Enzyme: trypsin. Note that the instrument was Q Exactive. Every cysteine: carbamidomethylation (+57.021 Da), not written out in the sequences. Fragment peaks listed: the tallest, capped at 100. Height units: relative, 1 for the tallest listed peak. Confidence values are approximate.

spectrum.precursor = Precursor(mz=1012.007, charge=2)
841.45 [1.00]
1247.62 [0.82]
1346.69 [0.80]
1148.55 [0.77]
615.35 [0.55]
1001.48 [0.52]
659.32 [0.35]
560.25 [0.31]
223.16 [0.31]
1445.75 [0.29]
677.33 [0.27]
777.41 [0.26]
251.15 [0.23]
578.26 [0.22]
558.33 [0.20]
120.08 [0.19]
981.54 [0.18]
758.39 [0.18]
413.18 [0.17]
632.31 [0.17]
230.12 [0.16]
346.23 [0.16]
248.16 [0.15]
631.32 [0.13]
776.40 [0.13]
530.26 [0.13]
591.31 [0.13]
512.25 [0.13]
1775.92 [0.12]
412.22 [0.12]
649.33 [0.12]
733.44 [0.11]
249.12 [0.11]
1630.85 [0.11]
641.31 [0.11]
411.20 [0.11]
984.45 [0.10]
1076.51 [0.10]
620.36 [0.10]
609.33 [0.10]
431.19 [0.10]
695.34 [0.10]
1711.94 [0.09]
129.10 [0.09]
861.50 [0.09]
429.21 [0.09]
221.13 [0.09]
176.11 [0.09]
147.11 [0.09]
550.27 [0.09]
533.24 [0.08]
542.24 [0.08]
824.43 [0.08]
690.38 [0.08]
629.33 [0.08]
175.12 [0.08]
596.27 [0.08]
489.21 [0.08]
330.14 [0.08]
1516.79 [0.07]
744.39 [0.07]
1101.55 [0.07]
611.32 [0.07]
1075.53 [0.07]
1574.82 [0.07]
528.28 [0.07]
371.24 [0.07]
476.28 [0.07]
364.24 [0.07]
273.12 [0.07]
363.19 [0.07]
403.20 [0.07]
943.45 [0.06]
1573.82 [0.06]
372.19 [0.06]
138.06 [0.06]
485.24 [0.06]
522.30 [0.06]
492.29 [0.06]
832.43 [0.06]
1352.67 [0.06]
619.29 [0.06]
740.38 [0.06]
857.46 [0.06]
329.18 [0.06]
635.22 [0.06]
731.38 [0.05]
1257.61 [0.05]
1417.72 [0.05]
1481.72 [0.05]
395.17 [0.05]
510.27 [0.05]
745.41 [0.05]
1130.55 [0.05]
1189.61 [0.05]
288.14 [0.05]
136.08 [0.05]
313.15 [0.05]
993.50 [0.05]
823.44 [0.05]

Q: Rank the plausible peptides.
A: FTGSGGAVVVFCPEGPSQVK
How sure: very high, 99%

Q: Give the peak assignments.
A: 841.45 (y(8)), 1247.62 (y(11)), 1346.69 (y(12)), 1148.55 (y(10)), 615.35 (y(6)), 1001.48 (y(9)), 659.32 (b(8)-H2O), 560.25 (b(7)-H2O), 1445.75 (y(13)), 677.33 (b(8)), 578.26 (b(7)), 558.33 (y(5)), 120.08 (imm. F), 758.39 (b(9)-H2O), 776.40 (b(9)), 412.22 (int PSQV), 649.33 (a(8)), 249.12 (b(2)), 1630.85 (y(16)), 984.45 (y(9)-NH3), 129.10 (y(1)-H2O), 221.13 (a(2)), 147.11 (y(1)), 550.27 (a(7)), 824.43 (y(8)-NH3), 596.27 (int PEGPSQ), 489.21 (b(6)-H2O), 1516.79 (y(14)), 1574.82 (y(15) isotope), 273.12 (int SGGA), 1573.82 (y(15)), 857.46 (b(10)-H2O), 288.14 (b(3)-H2O), 313.15 (int PSQ), 823.44 (y(8)-H2O)

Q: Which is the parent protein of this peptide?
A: Glucuronokinase 1 (GLCAK1, Q93ZC9), residues 312 to 331; it is shared, with other genes numbering 5.

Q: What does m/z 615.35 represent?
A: That peak, m/z 615.35, is y(6): the last 6 residues (GPSQVK), charge 1+.

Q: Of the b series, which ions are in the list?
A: b2, b7, b8 and b9.